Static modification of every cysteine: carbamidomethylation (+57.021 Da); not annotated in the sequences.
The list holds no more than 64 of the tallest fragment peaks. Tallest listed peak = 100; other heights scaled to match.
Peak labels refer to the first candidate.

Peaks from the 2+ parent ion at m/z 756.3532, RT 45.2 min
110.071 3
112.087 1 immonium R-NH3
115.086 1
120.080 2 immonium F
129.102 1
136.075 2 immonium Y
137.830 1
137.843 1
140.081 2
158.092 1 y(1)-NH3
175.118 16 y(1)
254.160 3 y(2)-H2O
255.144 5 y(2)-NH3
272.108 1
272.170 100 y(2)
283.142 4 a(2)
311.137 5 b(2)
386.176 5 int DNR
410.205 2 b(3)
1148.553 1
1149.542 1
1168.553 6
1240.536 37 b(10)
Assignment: FYVVACDNRDPR
Estimated probability: 0.90
Also possible: none in contention
PTMs: only the fixed ones; Calculated mass: 1510.6987 Da; Precursor error: -4.5 ppm; Explained intensity: 91%; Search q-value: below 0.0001; Order not shown by the fragments: F1-Y2, V4-D10

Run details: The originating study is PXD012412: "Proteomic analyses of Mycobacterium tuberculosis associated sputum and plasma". The study covers Mycobacterium tuberculosis and Homo sapiens. Sample details: extract: FASP tryptic digest. The proteins had been digested by trypsin. Fragmentation was carried out by HCD, with Q Exactive as the instrument.